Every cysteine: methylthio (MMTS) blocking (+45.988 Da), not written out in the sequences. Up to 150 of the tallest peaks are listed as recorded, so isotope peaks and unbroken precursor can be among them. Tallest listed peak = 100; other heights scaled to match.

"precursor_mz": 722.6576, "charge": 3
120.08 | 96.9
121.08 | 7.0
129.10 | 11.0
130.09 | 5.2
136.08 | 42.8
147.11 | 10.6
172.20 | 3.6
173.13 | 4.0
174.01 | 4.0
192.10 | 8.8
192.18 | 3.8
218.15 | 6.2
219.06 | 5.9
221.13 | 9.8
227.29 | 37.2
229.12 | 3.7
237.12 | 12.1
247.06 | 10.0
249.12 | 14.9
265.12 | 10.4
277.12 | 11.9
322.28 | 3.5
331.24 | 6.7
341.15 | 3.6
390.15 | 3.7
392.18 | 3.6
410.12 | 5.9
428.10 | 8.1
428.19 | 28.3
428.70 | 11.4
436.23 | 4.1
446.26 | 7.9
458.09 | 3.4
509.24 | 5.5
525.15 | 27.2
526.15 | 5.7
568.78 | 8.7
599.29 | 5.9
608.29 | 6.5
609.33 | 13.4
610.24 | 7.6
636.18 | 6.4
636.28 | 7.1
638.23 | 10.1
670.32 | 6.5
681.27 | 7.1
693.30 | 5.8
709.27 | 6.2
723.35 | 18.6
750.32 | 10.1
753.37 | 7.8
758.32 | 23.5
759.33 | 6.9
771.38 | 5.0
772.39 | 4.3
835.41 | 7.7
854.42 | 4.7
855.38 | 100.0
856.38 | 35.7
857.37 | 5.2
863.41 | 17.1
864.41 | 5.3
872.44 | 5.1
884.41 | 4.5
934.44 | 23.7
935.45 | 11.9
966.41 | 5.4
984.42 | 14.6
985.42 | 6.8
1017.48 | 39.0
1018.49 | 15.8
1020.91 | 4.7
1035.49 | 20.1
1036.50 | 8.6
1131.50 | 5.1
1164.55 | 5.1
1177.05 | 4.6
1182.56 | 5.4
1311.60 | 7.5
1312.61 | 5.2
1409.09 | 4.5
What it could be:
1) YTYAHGGLATFEPCYDLAK	0.99
PTMs: only the fixed ones | Matched intensity: 81% | Bond coverage: 15 of 18 | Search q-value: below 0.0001
Fragment ions: y7 = 855.38; imm(F) = 120.08; imm(Y) = 136.08; b10-H2O = 1017.48; y7 isotope = 856.38; y7(2+) = 428.19; internal-PCYD = 525.15; b9 = 934.44; y6 = 758.32; b10 = 1035.49; b8 = 863.41; b10-H2O isotope = 1018.49; internal-TF = 249.12; y8 = 984.42; y5 = 609.33; a2 = 237.12; b9 isotope = 935.45; internal-FE = 277.12; y7(2+) isotope = 428.70; y1-H2O = 129.10; y1 = 147.11; b2 = 265.12; internal-PCYDL = 638.23; b7 = 750.32; internal-PC = 247.06; internal-TF-CO = 221.13; b10 isotope = 1036.50; internal-CYD = 428.10; y4 = 446.26; a8 = 835.41; b12 = 1311.60; b5 = 636.28; imm(F) isotope = 121.08; y6 isotope = 759.33; y8 isotope = 985.42; y3 = 331.24; a5 = 608.29; internal-PCYDLA = 709.27; y2 = 218.15; internal-PC-CO = 219.06; internal-PCY = 410.12; b6 = 693.30; internal-PCYD isotope = 526.15; b10-H2O(2+) = 509.24; y8-H2O = 966.41; b11 = 1182.56; b8 isotope = 864.41; b12 isotope = 1312.61; y1-NH3 = 130.09; y9 = 1131.50; b11-H2O = 1164.55; internal-DL = 229.12; internal-YDL = 392.18

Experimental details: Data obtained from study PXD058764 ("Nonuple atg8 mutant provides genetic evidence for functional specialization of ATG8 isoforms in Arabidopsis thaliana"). This one is from Arabidopsis thaliana. Conditions of this sample: strain: Col-0; material: seedlings, 7-day-old; extract: streptavidin pull-down of biotinylated proteins, on-bead trypsin digest. The peptides come from proteins digested with trypsin. Acquisition: HCD on Orbitrap Exploris 480.